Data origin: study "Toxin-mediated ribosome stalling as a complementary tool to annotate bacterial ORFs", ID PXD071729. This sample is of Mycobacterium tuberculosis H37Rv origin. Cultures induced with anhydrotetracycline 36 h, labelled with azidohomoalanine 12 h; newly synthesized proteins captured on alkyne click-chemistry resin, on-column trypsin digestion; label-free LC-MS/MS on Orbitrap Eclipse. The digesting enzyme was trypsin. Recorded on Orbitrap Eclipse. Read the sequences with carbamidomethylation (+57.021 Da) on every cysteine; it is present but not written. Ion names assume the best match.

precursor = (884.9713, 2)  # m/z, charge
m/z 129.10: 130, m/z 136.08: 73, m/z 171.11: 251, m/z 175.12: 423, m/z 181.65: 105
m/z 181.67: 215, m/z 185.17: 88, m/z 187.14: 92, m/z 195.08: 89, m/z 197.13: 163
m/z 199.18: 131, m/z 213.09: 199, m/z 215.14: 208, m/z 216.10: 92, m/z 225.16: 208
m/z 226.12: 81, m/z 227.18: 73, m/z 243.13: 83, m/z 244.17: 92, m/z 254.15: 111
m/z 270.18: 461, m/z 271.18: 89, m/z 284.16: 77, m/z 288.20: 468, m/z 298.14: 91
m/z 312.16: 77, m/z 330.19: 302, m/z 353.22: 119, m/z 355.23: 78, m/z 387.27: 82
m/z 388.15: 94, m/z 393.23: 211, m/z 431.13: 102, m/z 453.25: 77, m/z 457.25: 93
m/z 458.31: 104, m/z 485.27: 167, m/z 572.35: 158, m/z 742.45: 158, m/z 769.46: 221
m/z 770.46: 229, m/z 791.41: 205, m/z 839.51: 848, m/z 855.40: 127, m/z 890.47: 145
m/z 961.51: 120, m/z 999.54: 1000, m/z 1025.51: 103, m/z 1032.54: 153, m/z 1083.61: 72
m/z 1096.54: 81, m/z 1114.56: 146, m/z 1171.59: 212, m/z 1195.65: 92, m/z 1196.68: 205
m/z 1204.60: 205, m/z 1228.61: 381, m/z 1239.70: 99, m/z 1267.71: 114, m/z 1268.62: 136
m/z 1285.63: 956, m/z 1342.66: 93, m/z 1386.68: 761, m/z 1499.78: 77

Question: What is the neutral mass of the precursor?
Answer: By the relation M = (m/z − 1.00728) × 2, M is 1767.928 Da.

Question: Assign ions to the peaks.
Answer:
y(1) +R: 175.12
y(2) +I: 288.20
y(3) +V: 387.27
y(4) +A: 458.31
y(5) +N: 572.35
y(8) +PGL: 839.51
y(9) +C: 999.54
y(10) +D: 1114.56
y(11) +G: 1171.59
y(12) +G: 1228.61
y(13) +G: 1285.63
y(14) +T: 1386.68
b(2) +IG: 171.11
b(3) +V: 270.18
y(16)-NH3++: 791.41
int. LT-CO: 187.14
int. LT-H2O: 197.13
int. LT: 215.14
int. TGG: 216.10
int. PGLNA: 453.25

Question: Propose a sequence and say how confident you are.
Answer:
1. IGVLTGGGDCPGLNAVIR | 0.99
Likely interfering peptide: LLQM[Oxidation]GDAAVSLM[Oxidation]DAFR [z=2] - b(2) 227.18, b(3) 355.23, y(3) 393.23, y(7) 855.40, y(9) 1025.51, y(10) 1096.54